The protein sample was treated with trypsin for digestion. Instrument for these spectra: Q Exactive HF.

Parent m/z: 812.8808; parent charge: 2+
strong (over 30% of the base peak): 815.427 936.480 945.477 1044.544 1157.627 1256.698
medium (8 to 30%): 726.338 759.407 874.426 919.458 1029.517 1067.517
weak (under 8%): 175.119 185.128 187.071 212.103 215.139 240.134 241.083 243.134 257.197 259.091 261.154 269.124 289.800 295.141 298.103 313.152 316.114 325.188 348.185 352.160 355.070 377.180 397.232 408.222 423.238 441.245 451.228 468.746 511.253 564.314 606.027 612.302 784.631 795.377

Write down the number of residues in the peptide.
The peptide has 14 residues.

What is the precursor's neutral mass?
1623.747 Da, i.e. (m/z − 1.00728) × 2.

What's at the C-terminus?
K, lysine.

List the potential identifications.
LEEGEMPLNTYSNK
Estimated probability: 99%

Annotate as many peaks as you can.
936.480 (y8), 1067.517 (y9), 919.458 (y8-NH3), 726.338 (y6), 612.302 (y5), 243.134 (b2), 511.253 (y4), 215.139 (a2), 325.188 (int(PLN)), 316.114 (int(EEG)), 468.746 (y8++), 348.185 (y3), 298.103 (int(EEG-H2O)), 261.154 (y2)

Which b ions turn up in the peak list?
b2.

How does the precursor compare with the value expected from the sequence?
From the calculated m/z, 812.8798, an error of +1.2 ppm follows.

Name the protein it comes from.
Ferredoxin--NADP reductase, chloroplastic (PETH, P53991), residues 56 to 69 (shared; other genes: 2).